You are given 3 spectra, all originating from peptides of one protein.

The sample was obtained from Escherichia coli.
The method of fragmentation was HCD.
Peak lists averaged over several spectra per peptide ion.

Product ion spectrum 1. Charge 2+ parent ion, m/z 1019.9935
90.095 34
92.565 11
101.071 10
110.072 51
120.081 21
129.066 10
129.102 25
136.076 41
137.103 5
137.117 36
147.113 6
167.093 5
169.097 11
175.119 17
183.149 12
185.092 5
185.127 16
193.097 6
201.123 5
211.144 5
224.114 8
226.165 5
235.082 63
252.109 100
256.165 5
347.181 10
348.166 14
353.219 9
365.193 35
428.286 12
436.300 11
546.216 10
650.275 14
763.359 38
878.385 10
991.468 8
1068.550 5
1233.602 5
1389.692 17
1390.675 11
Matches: {"NHLNGNGVEIIDISPMGCR": "very strong"}
Identified fragments:
y1 175.12
y7 763.36
y8 878.39
y9 991.47
y11 1233.60
b2 252.11
b3 365.19
y5-NH3 546.22
b2-NH3 235.08
b3-H2O 347.18
b3-NH3 348.17
a2 224.11
int SP 185.09
int IS 201.12
immonium H 110.07

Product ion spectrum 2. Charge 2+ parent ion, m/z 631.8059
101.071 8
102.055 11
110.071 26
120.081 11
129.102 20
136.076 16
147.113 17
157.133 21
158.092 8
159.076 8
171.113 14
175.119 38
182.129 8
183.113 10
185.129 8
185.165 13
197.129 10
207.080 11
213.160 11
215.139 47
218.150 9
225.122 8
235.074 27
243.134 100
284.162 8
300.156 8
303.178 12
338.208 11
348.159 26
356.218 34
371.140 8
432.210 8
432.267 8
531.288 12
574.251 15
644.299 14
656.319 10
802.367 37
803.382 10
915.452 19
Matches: {"M(ox)SLIGTPDEQR": "very strong"}
Identified fragments:
y1 175.12
y2 303.18
y5 644.30
y7 802.37
y8 915.45
b2 235.07
b3 348.16
y1-NH3 158.09
b3-CH4SO 284.16
a2 207.08
immonium Q 101.07
immonium E 102.06
y7 iso1 803.38

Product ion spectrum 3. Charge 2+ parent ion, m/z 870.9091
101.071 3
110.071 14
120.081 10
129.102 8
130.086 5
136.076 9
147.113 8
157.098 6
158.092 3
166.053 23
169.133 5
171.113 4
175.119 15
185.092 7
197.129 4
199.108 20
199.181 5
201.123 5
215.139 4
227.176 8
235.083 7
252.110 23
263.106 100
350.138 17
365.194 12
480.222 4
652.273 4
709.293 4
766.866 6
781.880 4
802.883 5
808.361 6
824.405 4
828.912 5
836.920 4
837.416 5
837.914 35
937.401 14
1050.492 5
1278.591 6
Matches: {"NHLN(deam)GN(deam)GVEIIDISPM(ox)": "very strong"}
Identified fragments:
y1 166.05
y2 263.11
y3 350.14
b2 252.11
b3 365.19
b4 480.22
b6 652.27
b7 709.29
b8 808.36
b9 937.40
b10 1050.49
b12 1278.59
y2-CH4SO 199.11
b2-NH3 235.08
int GV-CO 129.10
int GV 157.10
int SP 185.09
int II-CO 199.18
int IS 201.12
int II 227.18
immonium H 110.07

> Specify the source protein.
S-ribosylhomocysteine lyase (luxS, P45578).

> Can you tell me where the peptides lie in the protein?
NHLNGNGVEIIDISPM (66-81), NHLNGNGVEIIDISPMGCR (66-84), MSLIGTPDEQR (89-99).

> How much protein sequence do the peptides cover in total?
Out of 171 residues, 30; that is 18%.